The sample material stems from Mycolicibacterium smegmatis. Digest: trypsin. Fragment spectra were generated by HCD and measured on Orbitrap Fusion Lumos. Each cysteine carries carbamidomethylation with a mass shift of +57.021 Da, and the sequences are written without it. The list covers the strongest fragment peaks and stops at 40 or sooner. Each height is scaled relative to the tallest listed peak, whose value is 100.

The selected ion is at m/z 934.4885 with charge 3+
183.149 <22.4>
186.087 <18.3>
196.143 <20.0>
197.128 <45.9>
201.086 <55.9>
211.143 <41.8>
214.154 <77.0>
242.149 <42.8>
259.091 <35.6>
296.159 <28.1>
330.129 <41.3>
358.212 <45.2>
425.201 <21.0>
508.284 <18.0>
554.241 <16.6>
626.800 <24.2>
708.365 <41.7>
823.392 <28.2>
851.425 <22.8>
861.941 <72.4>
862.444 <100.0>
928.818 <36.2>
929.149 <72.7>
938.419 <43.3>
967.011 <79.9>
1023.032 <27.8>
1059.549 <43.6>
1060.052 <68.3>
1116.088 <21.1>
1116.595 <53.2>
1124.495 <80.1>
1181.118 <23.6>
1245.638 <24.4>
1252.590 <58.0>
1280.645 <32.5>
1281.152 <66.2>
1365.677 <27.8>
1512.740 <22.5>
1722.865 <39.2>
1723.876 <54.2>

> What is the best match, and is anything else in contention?
#1 QIAEELGQPLPLFIKWDDAEYGLR - 0.99

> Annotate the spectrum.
[(183.149, "int PL-CO"), (186.087, "int GQ"), (201.086, "int AE"), (211.143, "int PL"), (214.154, "a2"), (242.149, "b2"), (259.091, "int EE"), (296.159, "b3-NH3"), (330.129, "int AEE"), (358.212, "int PLF"), (425.201, "b4-NH3"), (508.284, "y4"), (554.241, "b5-NH3"), (626.800, "y10++"), (708.365, "y6"), (823.392, "y7"), (851.425, "b8-H2O"), (861.941, "y14++"), (862.444, "y14++ 13C"), (928.818, "p-NH3+++"), (929.149, "p-NH3+++ 13C"), (938.419, "y8"), (967.011, "y16++"), (1059.549, "y18++"), (1060.052, "y18++ 13C"), (1116.088, "y19++"), (1116.595, "y19++ 13C"), (1124.495, "y9"), (1252.590, "y10"), (1280.645, "y22++"), (1281.152, "y22++ 13C"), (1365.677, "y11"), (1512.740, "y12"), (1722.865, "y14"), (1723.876, "y14 13C")]